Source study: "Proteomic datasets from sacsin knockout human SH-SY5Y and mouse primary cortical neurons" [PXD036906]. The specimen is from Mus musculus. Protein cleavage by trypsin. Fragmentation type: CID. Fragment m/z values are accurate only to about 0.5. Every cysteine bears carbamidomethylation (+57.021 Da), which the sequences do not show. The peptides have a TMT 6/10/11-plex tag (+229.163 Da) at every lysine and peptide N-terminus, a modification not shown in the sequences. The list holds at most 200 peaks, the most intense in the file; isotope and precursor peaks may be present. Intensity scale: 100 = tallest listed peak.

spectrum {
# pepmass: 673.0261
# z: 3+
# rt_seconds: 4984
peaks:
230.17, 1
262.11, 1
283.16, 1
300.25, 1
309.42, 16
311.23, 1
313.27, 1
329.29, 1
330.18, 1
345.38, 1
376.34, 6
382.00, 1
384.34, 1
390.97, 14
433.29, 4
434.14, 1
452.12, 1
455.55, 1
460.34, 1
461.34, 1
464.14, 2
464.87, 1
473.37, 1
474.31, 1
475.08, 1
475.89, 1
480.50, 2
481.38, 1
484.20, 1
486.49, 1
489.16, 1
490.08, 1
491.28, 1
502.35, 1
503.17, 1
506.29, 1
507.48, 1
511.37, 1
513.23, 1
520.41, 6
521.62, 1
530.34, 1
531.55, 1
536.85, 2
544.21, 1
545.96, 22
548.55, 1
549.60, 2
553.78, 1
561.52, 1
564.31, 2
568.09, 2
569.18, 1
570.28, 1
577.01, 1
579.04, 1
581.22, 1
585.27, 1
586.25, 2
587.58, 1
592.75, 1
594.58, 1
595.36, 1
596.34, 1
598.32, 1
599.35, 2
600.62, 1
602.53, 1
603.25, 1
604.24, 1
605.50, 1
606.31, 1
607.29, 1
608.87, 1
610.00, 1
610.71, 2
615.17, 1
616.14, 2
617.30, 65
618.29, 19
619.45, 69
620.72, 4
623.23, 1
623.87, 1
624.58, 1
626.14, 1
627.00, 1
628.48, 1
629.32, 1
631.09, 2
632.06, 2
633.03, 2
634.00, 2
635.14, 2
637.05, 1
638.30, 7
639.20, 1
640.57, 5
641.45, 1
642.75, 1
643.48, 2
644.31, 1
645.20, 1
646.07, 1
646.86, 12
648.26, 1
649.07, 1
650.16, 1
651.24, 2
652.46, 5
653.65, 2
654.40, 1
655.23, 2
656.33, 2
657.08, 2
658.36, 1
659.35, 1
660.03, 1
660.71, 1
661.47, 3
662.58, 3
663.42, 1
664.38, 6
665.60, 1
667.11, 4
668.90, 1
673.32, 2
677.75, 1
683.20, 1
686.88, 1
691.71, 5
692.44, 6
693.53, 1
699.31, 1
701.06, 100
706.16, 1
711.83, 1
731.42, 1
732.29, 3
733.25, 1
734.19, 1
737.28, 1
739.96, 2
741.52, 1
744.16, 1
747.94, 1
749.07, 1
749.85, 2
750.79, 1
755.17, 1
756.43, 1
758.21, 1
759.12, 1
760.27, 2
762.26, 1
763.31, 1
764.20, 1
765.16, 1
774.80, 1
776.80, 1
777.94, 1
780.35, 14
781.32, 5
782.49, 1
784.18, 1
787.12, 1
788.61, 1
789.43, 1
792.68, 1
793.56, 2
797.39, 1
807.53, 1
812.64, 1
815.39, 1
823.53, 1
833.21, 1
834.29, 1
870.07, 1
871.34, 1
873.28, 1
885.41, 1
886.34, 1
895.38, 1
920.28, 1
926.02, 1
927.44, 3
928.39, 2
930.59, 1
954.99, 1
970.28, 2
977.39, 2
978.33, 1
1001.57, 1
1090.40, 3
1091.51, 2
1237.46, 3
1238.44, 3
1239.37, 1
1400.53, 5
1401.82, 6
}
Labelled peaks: 376.34: y1 +K, 433.29: y2 +G, 520.41: y3 +S, 617.30: y4 +P, 309.42: y4^2+, 780.35: y5 +Y, 390.97: y5^2+, 927.44: y6 +F, 732.29: b5, 1090.40: b9, 545.96: b9^2+, 1237.46: b10 +F, 619.45: b10^2+, 1400.53: b11 +Y, 701.06: b11^2+, 667.11: precursor-H2O^3+, 434.14: y2 M+1, 618.29: y4 M+1, 733.25: b5 M+1, 781.32: y5 M+1, 1091.51: b9 M+1
Candidate: DTGTQTSGLFYPSGK
Probability correct: 99%
Elemental formula: C84[13C]8H143N19[15N]2O29
Calculated monoisotopic mass: 2016.0570 Da
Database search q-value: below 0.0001
Species: Mus musculus
Measured neutral mass: 2016.056 Da